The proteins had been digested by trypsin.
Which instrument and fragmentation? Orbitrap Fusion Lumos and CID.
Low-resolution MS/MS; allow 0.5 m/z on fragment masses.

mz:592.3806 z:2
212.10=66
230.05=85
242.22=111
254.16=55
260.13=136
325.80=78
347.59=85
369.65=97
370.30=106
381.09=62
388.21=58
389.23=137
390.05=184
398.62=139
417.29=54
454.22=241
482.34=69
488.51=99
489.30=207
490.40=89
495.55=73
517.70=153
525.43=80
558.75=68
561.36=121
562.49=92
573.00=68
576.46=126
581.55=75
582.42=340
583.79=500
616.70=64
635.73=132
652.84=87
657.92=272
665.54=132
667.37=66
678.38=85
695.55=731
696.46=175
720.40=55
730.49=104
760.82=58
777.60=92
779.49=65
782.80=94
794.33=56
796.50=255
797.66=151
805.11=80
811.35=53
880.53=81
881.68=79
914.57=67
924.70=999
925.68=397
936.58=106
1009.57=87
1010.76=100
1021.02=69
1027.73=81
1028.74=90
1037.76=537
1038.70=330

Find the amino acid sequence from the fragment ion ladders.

The 2+ precursor at m/z 592.3806 corresponds to a neutral mass of 1182.747 Da.

With water plus a proton (19.018) as the starting point, the y ladder from the C-terminus reads:
y2 260.13: +241.11 = tentatively K/Q + L/I, order unknown
y3 388.21: +128.08 = K/Q
y4 489.30: +101.09 = T
y ion 730.49: +241.19 = tentatively K/Q + L/I, order unknown
y ion 914.57: +184.08 = tentatively A + L/I, or P + S, order unknown
y ion 1027.73: +113.16 = L/I
Final y -> MH+: 156.02 = R

The b series is read from the N-terminus and starts from a proton (1.007):
b ion 454.22: +453.21 = an unresolved gap
b ion 525.43: +71.21 = A
b ion 582.42: +56.99 = G
b ion 695.55: +113.13 = L/I
b ion 796.50: +100.95 = T
b ion 924.70: +128.20 = K/Q
b ion 1037.76: +113.06 = L/I
Remaining mass between the last b ion and MH+ - H2O: 127.98 = K/Q

The steps fix RL<184.08>AGLT(K/Q)L(K/Q), where a mass stands for residues that they leave open. L stands for leucine or isoleucine, which have the same mass.

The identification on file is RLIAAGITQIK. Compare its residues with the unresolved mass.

184.08 = IA (calculated 184.121)
Peptide mass: 1182.745 Da (calculated).

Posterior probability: 99%
Peak identities: 242.22 = a2 or y2-H2O; 260.13 = y2; 370.30 = y3-H2O; 388.21 = y3; 454.22 = b4; 489.30 = y4; 490.40 = y4 isotope; 525.43 = b5; 582.42 = b6; 583.79 = prec-H2O 2+; 678.38 = b7-NH3; 695.55 = b7; 696.46 = b7 isotope; 730.49 = y7; 779.49 = b8-NH3; 796.50 = b8; 797.66 = b8 isotope; 914.57 = y9; 924.70 = b9; 925.68 = b9 isotope; 1009.57 = y10-H2O or a10; 1027.73 = y10; 1037.76 = b10; 1038.70 = b10 isotope